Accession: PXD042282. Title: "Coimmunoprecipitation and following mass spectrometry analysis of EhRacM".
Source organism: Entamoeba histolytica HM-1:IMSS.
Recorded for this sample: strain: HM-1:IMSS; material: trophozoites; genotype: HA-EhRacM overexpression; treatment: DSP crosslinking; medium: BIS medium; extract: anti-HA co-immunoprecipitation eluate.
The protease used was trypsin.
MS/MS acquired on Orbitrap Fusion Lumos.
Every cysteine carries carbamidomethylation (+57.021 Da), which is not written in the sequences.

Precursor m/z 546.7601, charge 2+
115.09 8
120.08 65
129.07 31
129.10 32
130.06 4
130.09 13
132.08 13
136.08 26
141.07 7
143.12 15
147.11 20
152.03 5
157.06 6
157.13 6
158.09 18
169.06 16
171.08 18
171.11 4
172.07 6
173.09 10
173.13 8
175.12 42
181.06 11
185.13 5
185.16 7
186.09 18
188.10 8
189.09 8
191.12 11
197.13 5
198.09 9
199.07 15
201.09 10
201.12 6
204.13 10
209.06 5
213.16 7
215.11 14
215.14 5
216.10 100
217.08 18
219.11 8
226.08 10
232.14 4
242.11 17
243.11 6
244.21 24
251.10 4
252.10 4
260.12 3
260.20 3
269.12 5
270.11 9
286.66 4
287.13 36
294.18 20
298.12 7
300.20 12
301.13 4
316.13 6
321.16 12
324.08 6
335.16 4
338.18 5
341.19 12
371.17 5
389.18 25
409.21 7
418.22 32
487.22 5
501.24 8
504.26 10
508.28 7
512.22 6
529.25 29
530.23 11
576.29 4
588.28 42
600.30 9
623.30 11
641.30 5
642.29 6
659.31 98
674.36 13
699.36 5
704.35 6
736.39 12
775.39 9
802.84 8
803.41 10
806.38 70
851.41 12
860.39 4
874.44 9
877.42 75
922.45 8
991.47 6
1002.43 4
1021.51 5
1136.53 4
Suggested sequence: TNAFASYYR (99%)
Calculated monoisotopic mass: 1091.5036 Da
Protein match: Uncharacterized protein (EHI_167700, C4M7Z1)
Location: 98-106
Measured neutral mass: 1091.506 Da
Peak labels: 175.12 -> y1; 338.18 -> y2; 501.24 -> y3; 588.28 -> y4; 659.31 -> y5; 806.38 -> y6; 877.42 -> y7; 991.47 -> y8; 216.10 -> b2; 287.13 -> b3; 158.09 -> y1-NH3; 321.16 -> y2-NH3; 641.30 -> y5-H2O; 642.29 -> y5-NH3; 860.39 -> y7-NH3; 198.09 -> b2-H2O; 199.07 -> b2-NH3; 269.12 -> b3-H2O; 270.11 -> b3-NH3; 188.10 -> a2; 186.09 -> int NA; 191.12 -> int AF-CO; 219.11 -> int AF; 251.10 -> int SY; 120.08 -> immonium F; 136.08 -> immonium Y